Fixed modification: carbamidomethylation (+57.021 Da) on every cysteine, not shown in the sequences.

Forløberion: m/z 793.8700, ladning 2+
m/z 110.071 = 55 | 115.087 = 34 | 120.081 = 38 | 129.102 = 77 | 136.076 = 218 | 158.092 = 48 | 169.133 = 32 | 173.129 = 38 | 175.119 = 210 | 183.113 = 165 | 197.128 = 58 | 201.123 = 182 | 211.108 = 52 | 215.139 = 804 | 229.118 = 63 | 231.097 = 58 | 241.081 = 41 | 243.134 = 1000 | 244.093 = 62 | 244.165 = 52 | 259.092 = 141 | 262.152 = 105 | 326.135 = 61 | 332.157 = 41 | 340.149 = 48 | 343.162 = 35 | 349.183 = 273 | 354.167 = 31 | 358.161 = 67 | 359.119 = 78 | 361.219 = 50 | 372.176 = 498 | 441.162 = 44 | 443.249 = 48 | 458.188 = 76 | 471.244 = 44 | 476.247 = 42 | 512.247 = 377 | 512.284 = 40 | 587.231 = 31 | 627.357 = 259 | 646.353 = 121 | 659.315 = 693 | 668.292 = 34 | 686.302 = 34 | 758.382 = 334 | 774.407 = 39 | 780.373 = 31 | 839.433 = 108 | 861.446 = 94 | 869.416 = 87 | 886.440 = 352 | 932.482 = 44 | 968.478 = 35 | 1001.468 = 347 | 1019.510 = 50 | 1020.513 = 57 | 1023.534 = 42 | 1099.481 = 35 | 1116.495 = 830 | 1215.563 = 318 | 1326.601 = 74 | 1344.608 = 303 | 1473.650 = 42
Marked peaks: {"y1+ +R": 175.119, "y2+ +S": 262.152, "y3+ +S": 349.183, "y4+ +Y": 512.247, "y5+ +F": 659.315, "y6+ +V": 758.382, "y7+ +Q": 886.440, "y8+ +D": 1001.468, "y9+ +D": 1116.495, "y10+ +V": 1215.563, "y11+ +E": 1344.608, "y12+ +E": 1473.650, "b2+ +LE": 243.134, "b3+ +E": 372.176, "b4+ +V": 471.244, "y1-NH3+": 158.092, "y3-NH3+": 332.157, "y7-NH3+": 869.416, "y11-H2O+": 1326.601, "b3-H2O+": 354.167, "a2+": 215.139, "a4+": 443.249, "internal EV-CO": 201.123, "internal EV-H2O": 211.108, "internal EV": 229.118, "internal EE-CO": 231.097, "internal EE-H2O": 241.081, "internal DQ": 244.093, "internal EE": 259.092, "internal EEV-H2O": 340.149, "internal DQV": 343.162, "internal EEV": 358.161, "internal DDQ": 359.119, "internal VDDQ": 458.188, "imm. F": 120.081, "imm. Y": 136.076}
Proposed sequence: LEEVDDQVFYSSR, probability 99%
Matched intensity: 82% | Bonds covered: 12 of 12 | Protein's organism: Dicentrarchus labrax | Observed mass: 1585.725 Da | Stretches of unproven order: none

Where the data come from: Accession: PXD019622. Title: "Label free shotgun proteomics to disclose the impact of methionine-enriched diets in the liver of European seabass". The biological material was derived from Dicentrarchus labrax. The sample: material: liver; time: 85 days of feeding. Protease: trypsin. The instrument in this experiment was Q Exactive.